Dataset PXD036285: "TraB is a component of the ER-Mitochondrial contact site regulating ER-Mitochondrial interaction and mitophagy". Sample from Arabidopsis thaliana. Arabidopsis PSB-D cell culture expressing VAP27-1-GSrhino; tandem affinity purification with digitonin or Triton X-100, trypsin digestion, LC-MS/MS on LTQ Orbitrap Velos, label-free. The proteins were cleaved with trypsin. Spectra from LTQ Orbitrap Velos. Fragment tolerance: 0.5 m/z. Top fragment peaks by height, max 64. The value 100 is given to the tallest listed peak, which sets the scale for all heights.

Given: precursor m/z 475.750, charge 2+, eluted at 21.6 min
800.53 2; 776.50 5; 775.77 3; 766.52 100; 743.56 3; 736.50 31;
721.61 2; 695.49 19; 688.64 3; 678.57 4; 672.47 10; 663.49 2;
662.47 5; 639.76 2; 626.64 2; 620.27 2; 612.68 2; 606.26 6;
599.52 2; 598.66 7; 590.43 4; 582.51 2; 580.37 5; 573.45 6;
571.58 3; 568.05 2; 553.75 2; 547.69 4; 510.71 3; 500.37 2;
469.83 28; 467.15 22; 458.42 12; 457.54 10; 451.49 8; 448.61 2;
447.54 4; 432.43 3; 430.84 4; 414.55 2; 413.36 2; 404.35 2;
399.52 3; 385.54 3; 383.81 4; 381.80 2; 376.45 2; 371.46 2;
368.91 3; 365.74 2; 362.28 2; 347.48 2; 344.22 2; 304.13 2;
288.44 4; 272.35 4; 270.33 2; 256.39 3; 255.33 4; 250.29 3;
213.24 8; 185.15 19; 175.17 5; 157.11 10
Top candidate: AIADEYLR (confident)
Formula: C42H67N11O14 | Order not fixed by the main ion series: A1-I2
Explained peaks: a(2) or y(1)-H2O (157.11), y(1) (175.17), b(2) (185.15), y(2)-H2O (270.33), y(2) (288.44), y(3) (451.49), p-H2O++ (467.15), b(5) (500.37), y(4) (580.37), y(5) (695.49), y(6) (766.52), b(7) (776.50)